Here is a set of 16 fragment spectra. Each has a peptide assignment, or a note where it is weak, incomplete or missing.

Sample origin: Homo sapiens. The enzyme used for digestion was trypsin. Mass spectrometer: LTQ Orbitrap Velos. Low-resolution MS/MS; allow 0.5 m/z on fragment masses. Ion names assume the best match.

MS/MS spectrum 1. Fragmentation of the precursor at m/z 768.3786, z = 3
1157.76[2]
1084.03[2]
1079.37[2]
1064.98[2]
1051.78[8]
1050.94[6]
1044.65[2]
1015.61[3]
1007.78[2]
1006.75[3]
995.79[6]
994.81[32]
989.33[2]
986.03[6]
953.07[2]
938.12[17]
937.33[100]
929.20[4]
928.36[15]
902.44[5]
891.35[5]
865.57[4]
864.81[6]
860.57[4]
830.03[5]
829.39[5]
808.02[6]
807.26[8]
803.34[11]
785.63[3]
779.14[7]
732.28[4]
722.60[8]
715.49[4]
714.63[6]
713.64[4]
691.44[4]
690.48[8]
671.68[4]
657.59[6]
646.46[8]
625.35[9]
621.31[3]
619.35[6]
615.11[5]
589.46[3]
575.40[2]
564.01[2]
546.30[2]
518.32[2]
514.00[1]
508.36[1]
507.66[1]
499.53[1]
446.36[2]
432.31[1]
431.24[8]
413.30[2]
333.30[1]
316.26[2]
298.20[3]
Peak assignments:
y4: 575.40
y5: 646.46
y7: 860.57
y16^2: 937.33
y16^3: 625.35
y17^2: 994.81
b4: 431.24
b13^2: 722.60
b14^2: 779.14
b15^2: 829.39
b3-H2O: 298.20
y16-H2O^2 or y16-NH3^2: 928.36
b4+i: 432.31
Top candidate: DSLDPSFTHAMQLLTAEIE(+57.02)K
Certainty: moderate
Also possible: DSLDPSFTH(+57.02)AMQLLTAEIEK, very weak
These differ only in where the modification sits.
Organism: Homo sapiens

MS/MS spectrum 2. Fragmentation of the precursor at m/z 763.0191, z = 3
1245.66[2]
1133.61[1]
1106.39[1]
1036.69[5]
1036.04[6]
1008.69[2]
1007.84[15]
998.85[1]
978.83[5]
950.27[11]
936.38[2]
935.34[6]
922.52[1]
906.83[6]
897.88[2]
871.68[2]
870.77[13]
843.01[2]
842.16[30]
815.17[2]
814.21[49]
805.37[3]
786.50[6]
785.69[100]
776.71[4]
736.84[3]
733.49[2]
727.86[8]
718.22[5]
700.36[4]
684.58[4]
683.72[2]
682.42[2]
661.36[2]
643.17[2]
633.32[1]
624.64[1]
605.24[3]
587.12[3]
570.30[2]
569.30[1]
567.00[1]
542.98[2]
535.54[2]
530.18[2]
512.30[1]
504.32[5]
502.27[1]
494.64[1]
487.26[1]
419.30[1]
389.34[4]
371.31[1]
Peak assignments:
y14^2: 736.84
y15^2: 785.69
y16^2: 842.16
y18^2: 950.27
y19^2: 1036.04
b3: 389.34
b5: 605.24
b6: 718.22
b18^2: 935.34
b6-H2O: 700.36
Top candidate: SED(+57.02)SELPPQTASEAPSEGSRR
Certainty: very weak
Also possible: SE(+57.02)DSELPPQTASEAPSEGSRR, very weak; (+57.02)-SEDSELPPQTASEAPSEGSRR, very weak; SEDSE(+57.02)LPPQTASEAPSEGSRR, very weak
These differ only in where the modification sits.

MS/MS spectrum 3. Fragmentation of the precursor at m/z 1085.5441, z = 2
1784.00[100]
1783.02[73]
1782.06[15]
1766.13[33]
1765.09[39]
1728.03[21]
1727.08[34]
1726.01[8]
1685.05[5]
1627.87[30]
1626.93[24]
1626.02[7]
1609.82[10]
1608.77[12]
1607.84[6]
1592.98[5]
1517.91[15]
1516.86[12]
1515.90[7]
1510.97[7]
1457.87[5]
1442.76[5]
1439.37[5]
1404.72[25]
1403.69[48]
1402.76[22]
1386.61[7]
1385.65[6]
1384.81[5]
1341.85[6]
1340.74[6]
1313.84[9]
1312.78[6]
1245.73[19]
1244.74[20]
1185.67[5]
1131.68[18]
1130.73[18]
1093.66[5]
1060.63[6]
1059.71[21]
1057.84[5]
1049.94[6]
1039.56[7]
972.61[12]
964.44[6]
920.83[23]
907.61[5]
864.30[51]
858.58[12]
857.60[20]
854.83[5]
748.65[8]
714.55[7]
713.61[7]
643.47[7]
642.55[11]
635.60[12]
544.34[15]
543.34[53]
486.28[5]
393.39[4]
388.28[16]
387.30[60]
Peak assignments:
y3: 387.30
y4: 486.28
y5: 543.34
y6: 642.55
y7: 713.61
y9: 857.60
y10: 972.61
y11: 1059.71
y12: 1130.73
y13: 1244.74
y14: 1404.72
y15: 1517.91
y17^2: 864.30
b12: 1313.84
b14: 1457.87
b16: 1627.87
b17: 1685.05
b18: 1784.00
b6-H2O: 635.60
b7-H2O: 748.65
b10-H2O: 1093.66
b15-H2O: 1510.97
y3+i: 388.28
y5+i: 544.34
y9+i: 858.58
y11+i: 1060.63
y13+i: 1245.73
Top candidate: EISLPILC(+57.02)NASN(+0.98)GSAVGVPDR
Certainty: strong
Also possible: -
Modifications: carbamidomethylation on C8 and deamidation on N12 | Theoretical neutral mass: 2169.0736 Da | Organism: Homo sapiens

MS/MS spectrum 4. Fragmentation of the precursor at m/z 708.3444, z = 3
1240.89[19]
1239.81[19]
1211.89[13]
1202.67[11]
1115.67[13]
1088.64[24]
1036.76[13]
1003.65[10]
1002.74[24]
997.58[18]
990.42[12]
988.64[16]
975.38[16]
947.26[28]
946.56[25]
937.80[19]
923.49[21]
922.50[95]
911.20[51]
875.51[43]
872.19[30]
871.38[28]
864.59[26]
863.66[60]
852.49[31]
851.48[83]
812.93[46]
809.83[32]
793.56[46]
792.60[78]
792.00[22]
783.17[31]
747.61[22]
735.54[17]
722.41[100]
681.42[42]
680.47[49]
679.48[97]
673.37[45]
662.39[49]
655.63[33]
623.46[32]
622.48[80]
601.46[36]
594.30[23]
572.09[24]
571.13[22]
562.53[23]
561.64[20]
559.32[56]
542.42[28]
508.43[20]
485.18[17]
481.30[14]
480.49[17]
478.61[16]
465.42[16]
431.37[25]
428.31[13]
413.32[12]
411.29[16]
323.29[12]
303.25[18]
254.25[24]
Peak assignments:
y3: 303.25
y4: 431.37
y5: 559.32
y6: 722.41
y7: 851.48
y8: 922.50
y14^2: 792.00
y15^3: 571.13
b4: 413.32
b10: 1088.64
b11^2: 601.46
b14^2: 783.17
b16^2: 911.20
b17^2: 946.56
b18^2: 975.38
y7+i: 852.49
y8+i: 923.49
Top candidate: IGELKSGD(+57.02)AC(+57.02)IAEYQQAGR
Certainty: very weak
Also possible: (+57.02)-IGELKSGDAC(+57.02)IAEYQQAGR, very weak; IGE(+57.02)LKSGDAC(+57.02)IAEYQQAGR, very weak; IGELK(+57.02)SGDAC(+57.02)IAEYQQAGR, very weak
These differ only in where the modification sits.

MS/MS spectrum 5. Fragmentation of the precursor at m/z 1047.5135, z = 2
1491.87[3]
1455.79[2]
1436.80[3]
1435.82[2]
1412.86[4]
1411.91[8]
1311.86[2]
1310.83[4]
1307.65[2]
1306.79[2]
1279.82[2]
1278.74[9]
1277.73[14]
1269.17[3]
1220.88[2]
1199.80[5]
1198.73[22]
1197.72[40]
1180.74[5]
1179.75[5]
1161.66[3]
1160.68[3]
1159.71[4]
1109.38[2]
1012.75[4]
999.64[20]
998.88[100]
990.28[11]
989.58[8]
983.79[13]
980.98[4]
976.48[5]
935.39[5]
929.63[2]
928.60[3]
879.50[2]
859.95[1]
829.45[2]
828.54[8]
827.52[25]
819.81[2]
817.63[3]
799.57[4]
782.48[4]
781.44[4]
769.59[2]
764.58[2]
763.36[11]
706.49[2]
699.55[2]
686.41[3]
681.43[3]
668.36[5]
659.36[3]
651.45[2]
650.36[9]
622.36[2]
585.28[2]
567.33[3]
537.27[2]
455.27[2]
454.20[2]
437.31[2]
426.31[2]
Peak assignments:
y7: 827.52
y8: 928.60
y11: 1197.72
y12: 1310.83
y13: 1411.91
y14^2: 763.36
y11-H2O: 1179.75
b6-H3PO4: 585.28
b7-H3PO4: 686.41
b8-H3PO4: 799.57
b8-H2O: 879.50
b9-H2O: 976.48
precursor-H3PO4^2: 998.88
y7+i: 828.54
y8+i: 929.63
y11+i: 1198.73
y12+i: 1311.86
y13+i: 1412.86
Top candidate: S(+79.97)SSDLITLPATTPPC(+57.02)PTKK
Certainty: weak
Also possible: SS(+79.97)SDLITLPATTPPC(+57.02)PTKK, very weak; SSS(+79.97)DLITLPATTPPC(+57.02)PTKK, very weak
These differ only in where the modification sits.
Organism: Homo sapiens

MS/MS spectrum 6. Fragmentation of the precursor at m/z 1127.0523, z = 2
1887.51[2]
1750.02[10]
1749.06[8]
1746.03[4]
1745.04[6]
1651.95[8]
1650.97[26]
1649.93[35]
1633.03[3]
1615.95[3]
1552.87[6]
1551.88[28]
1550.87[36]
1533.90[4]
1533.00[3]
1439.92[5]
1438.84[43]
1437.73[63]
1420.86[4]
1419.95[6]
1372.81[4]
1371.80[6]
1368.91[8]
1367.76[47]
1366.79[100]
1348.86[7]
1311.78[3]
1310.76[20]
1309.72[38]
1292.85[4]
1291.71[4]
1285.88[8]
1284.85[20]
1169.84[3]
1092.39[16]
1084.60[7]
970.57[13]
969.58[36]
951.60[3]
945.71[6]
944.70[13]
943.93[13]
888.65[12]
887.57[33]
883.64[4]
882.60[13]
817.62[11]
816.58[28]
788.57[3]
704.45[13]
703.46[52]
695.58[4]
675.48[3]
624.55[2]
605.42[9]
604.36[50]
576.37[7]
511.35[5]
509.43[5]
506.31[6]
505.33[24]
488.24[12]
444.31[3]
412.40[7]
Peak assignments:
y5: 509.43
y8: 882.60
y9: 969.58
y10: 1084.60
y12: 1309.72
y13: 1366.79
y14: 1437.73
y15: 1550.87
y16: 1649.93
y17: 1749.06
y18^2: 943.93
b3: 505.33
b4: 604.36
b5: 703.46
b6: 816.58
b7: 887.57
b8: 944.70
b10: 1169.84
b11: 1284.85
b12: 1371.80
b14: 1615.95
b15: 1745.04
y9-H2O: 951.60
y12-H2O: 1291.71
y13-H2O: 1348.86
y15-NH3: 1533.90
y16-NH3: 1633.03
a4: 576.37
a5: 675.48
a6: 788.57
b3+i: 506.31
b4+i: 605.42
b5+i: 704.45
b6+i: 817.62
y8+i: 883.64
b7+i: 888.65
b8+i: 945.71
y9+i: 970.57
b11+i: 1285.88
y12-H2O+i: 1292.85
y12+i: 1310.76
y13+i: 1367.76
b12+i: 1372.81
y14+i: 1438.84
y15+i: 1551.88
y16+i: 1650.97
b15+i: 1746.03
Top candidate: (+57.02)-YFHVVIAGPQDSPFEGGTFK
Certainty: weak
Also possible: YFH(+57.02)VVIAGPQDSPFEGGTFK, very weak
These differ only in where the modification sits.

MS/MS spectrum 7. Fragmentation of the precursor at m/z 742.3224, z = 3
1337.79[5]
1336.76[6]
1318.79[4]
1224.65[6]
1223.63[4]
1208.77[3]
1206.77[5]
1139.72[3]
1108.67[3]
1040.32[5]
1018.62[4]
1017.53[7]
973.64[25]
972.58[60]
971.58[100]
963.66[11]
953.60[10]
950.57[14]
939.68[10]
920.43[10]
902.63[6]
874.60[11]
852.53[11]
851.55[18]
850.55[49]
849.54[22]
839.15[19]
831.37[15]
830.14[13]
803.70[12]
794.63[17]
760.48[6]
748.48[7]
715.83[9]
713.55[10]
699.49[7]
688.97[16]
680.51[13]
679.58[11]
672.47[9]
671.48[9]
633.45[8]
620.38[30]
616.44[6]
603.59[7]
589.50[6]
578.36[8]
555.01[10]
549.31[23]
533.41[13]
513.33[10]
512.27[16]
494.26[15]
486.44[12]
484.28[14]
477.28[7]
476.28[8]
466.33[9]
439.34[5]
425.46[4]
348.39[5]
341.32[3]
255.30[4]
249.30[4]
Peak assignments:
y4: 348.39
y6: 549.31
y7: 620.38
y8: 748.48
y9: 849.54
y9^2: 425.46
y10: 920.43
y13: 1208.77
b7: 760.48
b8: 831.37
b9: 1017.53
b15^2: 803.70
b16^2: 839.15
b18^2: 939.68
y10-H2O: 902.63
b3-NH3: 341.32
b5-H2O: 512.27
b15-H2O^2: 794.63
b16-H2O^2: 830.14
b13^2 or y14-H2O^2: 688.97
b9+i: 1018.62
Top candidate: KNDN(+0.98)GTEAWGC(+57.02)AATQASNSGGK
Certainty: moderate
Also possible: KN(+0.98)DNGTEAWGC(+57.02)AATQASNSGGK, very weak
These differ only in where the modification sits.

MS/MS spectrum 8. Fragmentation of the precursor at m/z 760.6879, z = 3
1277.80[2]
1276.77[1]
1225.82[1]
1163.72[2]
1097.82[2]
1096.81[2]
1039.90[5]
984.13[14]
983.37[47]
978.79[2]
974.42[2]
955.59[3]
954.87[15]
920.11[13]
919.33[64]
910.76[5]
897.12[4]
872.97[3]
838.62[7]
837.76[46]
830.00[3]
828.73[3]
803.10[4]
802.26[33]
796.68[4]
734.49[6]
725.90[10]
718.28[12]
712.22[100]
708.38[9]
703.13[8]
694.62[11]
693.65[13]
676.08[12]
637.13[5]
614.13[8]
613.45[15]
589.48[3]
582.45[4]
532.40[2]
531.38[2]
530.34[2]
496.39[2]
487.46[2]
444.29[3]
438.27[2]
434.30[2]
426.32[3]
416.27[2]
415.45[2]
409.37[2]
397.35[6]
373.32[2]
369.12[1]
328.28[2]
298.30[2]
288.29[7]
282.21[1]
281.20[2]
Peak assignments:
y4: 530.34
y14^2: 802.26
y15^2: 837.76
y16^2: 919.33
y16^3: 613.45
y17^2: 954.87
y18^2: 983.37
y19^2: 1039.90
y19^3: 693.65
b5: 444.29
b14^2: 725.90
b5-H2O: 426.32
a3: 288.29
Top candidate: DSLGAYASQDANEQGQDLGK(+57.02)R
Certainty: weak
Also possible: DSLGAYASQDANEQGQD(+57.02)LGKR, very weak
These differ only in where the modification sits.

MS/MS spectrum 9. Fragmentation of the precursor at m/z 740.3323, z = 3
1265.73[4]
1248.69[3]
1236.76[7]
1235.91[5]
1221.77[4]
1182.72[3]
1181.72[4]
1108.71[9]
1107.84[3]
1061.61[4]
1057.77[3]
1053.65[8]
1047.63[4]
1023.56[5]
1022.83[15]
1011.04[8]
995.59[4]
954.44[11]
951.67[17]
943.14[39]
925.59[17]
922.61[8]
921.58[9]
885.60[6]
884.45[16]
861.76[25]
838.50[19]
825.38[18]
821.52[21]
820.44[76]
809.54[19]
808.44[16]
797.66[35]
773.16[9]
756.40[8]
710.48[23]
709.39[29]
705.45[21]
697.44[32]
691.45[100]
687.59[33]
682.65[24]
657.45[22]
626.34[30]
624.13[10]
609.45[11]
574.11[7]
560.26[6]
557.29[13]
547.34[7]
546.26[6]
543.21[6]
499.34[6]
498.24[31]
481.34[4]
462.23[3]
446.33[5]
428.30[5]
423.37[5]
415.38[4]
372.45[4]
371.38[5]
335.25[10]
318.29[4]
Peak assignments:
y2: 335.25
y3: 498.24
y4: 626.34
y5: 697.44
y6: 825.38
y7: 954.44
y12^2: 691.45
y13^2: 773.16
y16^2: 951.67
b2: 318.29
b3: 446.33
b6: 838.50
b11: 1265.73
b14^2: 797.66
b15^2: 861.76
b16^2: 943.14
b17^2: 1022.83
y3-NH3: 481.34
y6-NH3: 808.44
b3-H2O: 428.30
b4-NH3: 557.29
b5-H2O: 657.45
b6-H2O: 820.44
b9-H2O: 1061.61
y3+i: 499.34
b6-H2O+i: 821.52
Top candidate: (+57.02)-FIQQTYPSGGEEQAQYC(+57.02)R
Certainty: moderate
Also possible: -

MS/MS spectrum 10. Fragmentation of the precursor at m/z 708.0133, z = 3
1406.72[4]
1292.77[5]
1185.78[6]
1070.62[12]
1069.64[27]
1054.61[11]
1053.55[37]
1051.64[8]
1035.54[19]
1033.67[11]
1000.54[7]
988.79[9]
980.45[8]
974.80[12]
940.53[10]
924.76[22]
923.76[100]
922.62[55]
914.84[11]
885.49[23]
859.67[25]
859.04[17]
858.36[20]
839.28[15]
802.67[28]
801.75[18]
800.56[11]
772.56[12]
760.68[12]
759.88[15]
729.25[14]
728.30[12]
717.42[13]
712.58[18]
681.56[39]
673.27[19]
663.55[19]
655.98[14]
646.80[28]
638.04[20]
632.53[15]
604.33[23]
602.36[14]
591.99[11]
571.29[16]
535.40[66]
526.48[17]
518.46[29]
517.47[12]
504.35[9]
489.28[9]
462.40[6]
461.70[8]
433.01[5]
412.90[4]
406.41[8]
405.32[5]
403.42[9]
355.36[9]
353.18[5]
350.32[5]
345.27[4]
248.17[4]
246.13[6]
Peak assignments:
y2: 248.17
y3: 345.27
y5: 602.36
y6^2: 350.32
y10: 1069.64
y10^2: 535.40
y11^2: 591.99
b7: 839.28
b8: 940.53
b9: 1053.55
b13^2: 712.58
b18^2: 988.79
y10-H2O: 1051.64
b8-H2O: 922.62
b9-H2O: 1035.54
b9-H2O^2: 518.46
b13-NH3: 1406.72
b13-H3PO4^2: 663.55
y7 or b15-H2O^2: 800.56
b9+i: 1054.61
y10+i: 1070.62
Top candidate: RSSS(+79.97)DLITLPATTPPC(+57.02)PTK
Certainty: very weak
Also possible: RSS(+79.97)SDLITLPATTPPC(+57.02)PTK, very weak; RS(+79.97)SSDLITLPATTPPC(+57.02)PTK, very weak
These differ only in where the modification sits.
Organism: Homo sapiens

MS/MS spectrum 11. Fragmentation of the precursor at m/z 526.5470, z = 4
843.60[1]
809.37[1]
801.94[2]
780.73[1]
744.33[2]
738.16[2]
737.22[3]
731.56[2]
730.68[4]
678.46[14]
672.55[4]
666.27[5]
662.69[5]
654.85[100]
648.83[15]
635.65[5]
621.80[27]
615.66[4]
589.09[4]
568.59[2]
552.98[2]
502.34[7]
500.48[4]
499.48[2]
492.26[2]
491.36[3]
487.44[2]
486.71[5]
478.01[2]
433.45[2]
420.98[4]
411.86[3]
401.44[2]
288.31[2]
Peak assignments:
y3: 401.44
y4: 502.34
y16^3: 621.80
y17^3: 654.85
y18^3: 678.46
y17-NH3^3 or y17-H2O^3: 648.83
Top candidate: AAVGRPLDKH(+57.02)EGALETLLR
Certainty: very weak
Also possible: AAVGRPLDKHE(+57.02)GALETLLR, very weak; (+57.02)-AAVGRPLDKHEGALETLLR, very weak; AAVGRPLDK(+57.02)HEGALETLLR, very weak
These differ only in where the modification sits.

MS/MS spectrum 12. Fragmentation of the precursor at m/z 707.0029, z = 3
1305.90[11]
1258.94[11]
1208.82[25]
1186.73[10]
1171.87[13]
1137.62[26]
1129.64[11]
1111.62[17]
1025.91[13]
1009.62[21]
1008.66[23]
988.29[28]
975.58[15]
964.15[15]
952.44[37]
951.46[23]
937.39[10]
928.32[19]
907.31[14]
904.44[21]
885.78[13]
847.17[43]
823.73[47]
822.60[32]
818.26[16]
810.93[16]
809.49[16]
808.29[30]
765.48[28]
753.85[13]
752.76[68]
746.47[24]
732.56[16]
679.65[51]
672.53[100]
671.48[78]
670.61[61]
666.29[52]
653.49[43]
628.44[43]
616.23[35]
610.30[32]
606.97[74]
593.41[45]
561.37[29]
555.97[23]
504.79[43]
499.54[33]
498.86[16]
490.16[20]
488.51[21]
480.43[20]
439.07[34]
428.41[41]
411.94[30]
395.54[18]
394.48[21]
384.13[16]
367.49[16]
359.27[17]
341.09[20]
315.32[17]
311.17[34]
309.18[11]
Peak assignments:
y4: 428.41
y5: 499.54
y6: 628.44
y7: 765.48
y8: 822.60
y8^2: 411.94
y10: 1008.66
y10^2: 504.79
y11: 1137.62
y12: 1208.82
y13: 1305.90
y13^2: 653.49
y15^2: 752.76
b6: 616.23
b11: 1111.62
b15^2: 746.47
b16^2: 810.93
b4 or b7^2: 359.27
y9 or b19^2: 951.46
Top candidate: (+27.99)-ASGDKETPPAEGEGHEAPIAK
Certainty: moderate
Also possible: AS(+27.99)GDKETPPAEGEGHEAPIAK, very weak
These differ only in where the modification sits.
Organism: Homo sapiens

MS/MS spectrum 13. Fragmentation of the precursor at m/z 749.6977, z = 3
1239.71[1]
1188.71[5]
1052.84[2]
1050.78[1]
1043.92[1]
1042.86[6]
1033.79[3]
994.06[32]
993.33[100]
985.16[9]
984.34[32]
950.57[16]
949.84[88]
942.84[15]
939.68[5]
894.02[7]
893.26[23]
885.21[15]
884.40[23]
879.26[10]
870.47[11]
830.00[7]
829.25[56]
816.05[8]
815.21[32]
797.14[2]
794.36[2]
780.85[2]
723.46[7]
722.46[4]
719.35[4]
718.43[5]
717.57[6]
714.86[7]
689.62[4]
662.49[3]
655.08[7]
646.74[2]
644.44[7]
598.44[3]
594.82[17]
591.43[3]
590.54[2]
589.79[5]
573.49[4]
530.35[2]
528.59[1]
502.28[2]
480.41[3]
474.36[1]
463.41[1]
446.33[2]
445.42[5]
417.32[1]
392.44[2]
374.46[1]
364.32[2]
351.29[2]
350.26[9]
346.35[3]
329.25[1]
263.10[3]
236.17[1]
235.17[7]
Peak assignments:
y4: 480.41
y6: 722.46
y14^2: 829.25
y15^2: 893.26
y16^2: 942.84
y17^2: 993.33
y17^3: 662.49
b2: 263.10
b3: 364.32
b5: 591.43
b10^2: 598.44
a2: 235.17
Top candidate: YVTVQPYTS(+27.99)QSKDEIGFEK
Certainty: weak
Also possible: YVTVQPYT(+27.99)SQSKDEIGFEK, very weak; YVTVQPYTSQS(+27.99)KDEIGFEK, very weak
These differ only in where the modification sits.
Organism: Homo sapiens

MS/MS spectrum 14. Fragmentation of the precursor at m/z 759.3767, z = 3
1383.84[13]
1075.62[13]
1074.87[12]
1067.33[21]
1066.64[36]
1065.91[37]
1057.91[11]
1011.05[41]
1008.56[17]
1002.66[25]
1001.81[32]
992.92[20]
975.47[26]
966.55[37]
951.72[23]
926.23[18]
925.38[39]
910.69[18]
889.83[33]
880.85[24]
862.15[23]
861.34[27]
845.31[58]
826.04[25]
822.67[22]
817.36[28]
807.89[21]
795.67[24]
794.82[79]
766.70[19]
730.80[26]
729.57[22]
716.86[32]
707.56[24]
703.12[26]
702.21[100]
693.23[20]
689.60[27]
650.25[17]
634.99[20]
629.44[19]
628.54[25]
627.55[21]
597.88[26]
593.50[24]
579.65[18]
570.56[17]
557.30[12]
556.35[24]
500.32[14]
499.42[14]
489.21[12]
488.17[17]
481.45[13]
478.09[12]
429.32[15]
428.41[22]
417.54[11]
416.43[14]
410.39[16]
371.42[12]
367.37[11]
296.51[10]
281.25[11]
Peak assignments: no assignments
Top candidate: no reliable match

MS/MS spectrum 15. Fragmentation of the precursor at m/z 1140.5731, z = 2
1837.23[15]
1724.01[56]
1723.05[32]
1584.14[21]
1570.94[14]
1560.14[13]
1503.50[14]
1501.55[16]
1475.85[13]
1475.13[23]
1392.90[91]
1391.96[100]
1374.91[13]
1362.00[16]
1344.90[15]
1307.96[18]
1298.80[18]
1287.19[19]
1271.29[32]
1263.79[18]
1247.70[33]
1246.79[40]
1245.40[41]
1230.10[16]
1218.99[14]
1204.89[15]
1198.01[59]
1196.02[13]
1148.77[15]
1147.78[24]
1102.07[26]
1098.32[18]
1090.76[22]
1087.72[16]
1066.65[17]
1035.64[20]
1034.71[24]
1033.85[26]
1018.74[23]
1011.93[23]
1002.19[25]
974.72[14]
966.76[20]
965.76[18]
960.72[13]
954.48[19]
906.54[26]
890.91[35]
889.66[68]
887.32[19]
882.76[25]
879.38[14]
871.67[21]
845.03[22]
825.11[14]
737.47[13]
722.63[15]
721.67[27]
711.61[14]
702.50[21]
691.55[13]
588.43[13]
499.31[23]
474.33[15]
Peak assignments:
y6: 721.67
y8: 889.66
y9: 1018.74
y11: 1246.79
y16: 1837.23
b9: 1034.71
b10: 1147.78
b12: 1391.96
b15: 1723.05
y8-H2O: 871.67
y6+i: 722.63
b10+i: 1148.77
y11+i: 1247.70
b12+i: 1392.90
Top candidate: (+27.99)-SLSQSFENLLDEPAYGLIQK
Certainty: very weak
Also possible: -

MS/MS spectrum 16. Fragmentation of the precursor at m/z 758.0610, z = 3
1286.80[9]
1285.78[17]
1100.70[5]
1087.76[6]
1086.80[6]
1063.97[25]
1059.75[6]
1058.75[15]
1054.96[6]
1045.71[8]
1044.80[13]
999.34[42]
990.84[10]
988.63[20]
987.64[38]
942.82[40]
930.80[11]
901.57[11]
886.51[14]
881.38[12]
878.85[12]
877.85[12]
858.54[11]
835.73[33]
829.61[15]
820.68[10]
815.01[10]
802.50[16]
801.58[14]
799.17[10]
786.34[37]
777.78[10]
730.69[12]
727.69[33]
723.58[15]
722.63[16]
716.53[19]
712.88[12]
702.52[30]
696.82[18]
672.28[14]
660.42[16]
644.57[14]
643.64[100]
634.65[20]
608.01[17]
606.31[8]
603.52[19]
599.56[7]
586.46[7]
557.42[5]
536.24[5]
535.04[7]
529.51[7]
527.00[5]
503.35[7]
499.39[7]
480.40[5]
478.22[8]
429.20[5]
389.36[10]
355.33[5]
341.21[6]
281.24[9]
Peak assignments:
y3: 389.36
y5: 603.52
y6: 702.52
y7: 801.58
y9: 987.64
y10: 1058.75
y15^2: 815.01
b4: 557.42
b7: 886.51
b9: 1086.80
b10^2: 608.01
b11: 1285.78
b11^2: 643.64
b12^2: 672.28
b14^2: 786.34
b15^2: 835.73
b17^2: 942.82
b18^2: 999.34
y5-NH3: 586.46
b11-H2O^2: 634.65
b13-H2O^2: 727.69
y16^2 or a7: 858.54
b19^2 or y19-H2O^2: 1063.97
y9+i: 988.63
y10+i: 1059.75
b11+i: 1286.80
Top candidate: KQE(+57.02)NSELSLQAGEVVDVIEK
Certainty: very weak
Also possible: (+57.02)-KQENSELSLQAGEVVDVIEK, very weak; K(+57.02)QENSELSLQAGEVVDVIEK, very weak
These differ only in where the modification sits.